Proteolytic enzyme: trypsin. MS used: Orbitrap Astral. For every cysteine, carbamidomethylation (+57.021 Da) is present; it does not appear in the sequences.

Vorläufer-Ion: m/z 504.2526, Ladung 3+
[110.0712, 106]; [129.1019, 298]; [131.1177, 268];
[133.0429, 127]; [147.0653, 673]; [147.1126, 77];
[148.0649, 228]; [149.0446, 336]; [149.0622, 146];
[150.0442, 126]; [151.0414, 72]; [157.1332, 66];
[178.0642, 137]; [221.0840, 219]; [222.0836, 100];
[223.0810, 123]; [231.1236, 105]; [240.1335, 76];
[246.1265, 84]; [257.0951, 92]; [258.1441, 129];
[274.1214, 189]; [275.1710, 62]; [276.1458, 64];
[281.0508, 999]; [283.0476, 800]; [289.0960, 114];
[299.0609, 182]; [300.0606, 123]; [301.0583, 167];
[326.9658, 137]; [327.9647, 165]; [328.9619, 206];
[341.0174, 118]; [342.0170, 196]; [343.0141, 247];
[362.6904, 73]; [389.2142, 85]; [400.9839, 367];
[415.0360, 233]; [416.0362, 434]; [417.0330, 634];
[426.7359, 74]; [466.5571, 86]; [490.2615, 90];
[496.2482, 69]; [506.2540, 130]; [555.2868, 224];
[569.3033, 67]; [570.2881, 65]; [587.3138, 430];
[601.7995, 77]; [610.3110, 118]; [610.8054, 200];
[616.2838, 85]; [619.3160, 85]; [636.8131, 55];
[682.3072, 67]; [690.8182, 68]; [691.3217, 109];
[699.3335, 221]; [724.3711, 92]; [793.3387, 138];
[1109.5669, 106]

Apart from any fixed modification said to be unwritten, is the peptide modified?
No, there is none to report.

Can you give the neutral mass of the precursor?
The calculation (m/z − 1.00728) × 3 returns 1509.736 Da.

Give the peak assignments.
110.0712 = imm(H), 129.1019 = y1-H2O, 133.0429 = imm(C(cam)), 147.1126 = y1, 246.1265 = a2, 258.1441 = y2-NH3, 274.1214 = b2, 275.1710 = y2, 362.6904 = y6++, 389.2142 = y3, 426.7359 = y7++, 466.5571 = y12+++, 490.2615 = y4, 555.2868 = y10++, 569.3033 = y5-H2O, 570.2881 = y5-NH3, 587.3138 = y5, 610.3110 = y11-H2O++, 610.8054 = y11-NH3++, 619.3160 = y11++, 690.8182 = y12-NH3++, 691.3217 = y12-NH3++ iso1, 699.3335 = y12++, 724.3711 = y6, 1109.5669 = y10

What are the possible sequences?
ICQGAEKHPTNQK
Chance of being right: 99%